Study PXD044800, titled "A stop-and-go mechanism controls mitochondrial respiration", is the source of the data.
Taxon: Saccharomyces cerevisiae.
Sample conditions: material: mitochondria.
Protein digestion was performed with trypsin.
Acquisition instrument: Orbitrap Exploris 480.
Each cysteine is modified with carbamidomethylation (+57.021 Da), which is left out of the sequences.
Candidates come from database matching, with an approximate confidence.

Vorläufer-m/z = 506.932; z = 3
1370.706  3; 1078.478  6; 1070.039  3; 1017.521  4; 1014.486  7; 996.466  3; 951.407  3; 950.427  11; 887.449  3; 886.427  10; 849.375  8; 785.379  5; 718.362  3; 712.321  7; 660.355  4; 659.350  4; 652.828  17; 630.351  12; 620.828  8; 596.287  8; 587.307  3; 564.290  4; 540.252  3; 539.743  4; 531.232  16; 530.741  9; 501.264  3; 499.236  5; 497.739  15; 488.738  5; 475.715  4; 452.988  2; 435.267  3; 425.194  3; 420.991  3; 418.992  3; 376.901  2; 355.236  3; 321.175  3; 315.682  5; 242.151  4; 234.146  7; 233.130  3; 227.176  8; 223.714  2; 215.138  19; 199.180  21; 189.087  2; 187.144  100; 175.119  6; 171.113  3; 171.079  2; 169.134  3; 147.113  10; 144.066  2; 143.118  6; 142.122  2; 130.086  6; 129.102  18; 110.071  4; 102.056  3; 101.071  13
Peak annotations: y1 = 147.11, y2 = 234.15, y6 = 712.32, y7 = 849.38, y7++ = 425.19, y8 = 950.43, y8++ = 475.72, y9 = 1078.48, y9++ = 539.74, y10++ = 596.29, y11++ = 652.83, b2 = 215.14, y1-H2O = 129.10, y1-NH3 = 130.09, y7-CH4SO = 785.38, y8-CH4SO = 886.43, y9-CH4SO = 1014.49, y9-H2O++ = 530.74, y9-NH3++ = 531.23, y10-CH4SO++ = 564.29, y11-CH4SO++ = 620.83, a2 = 187.14, p-NH3+++ = 501.26, int. TS = 189.09, int. IL-CO = 199.18, int. IL = 227.18, int. IQ = 242.15, int. LIQ = 355.24, Imm-Q = 101.07, Imm-E = 102.06, Imm-H = 110.07
Proposed peptides:
* TILIQTHEM(ox)TTSK [near certain]
PTMs: oxidation on M9 | Molecular formula: C64H111N17O23S | Share of listed intensity explained: 74% | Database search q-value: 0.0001 | Neutral mass: 1517.774 Da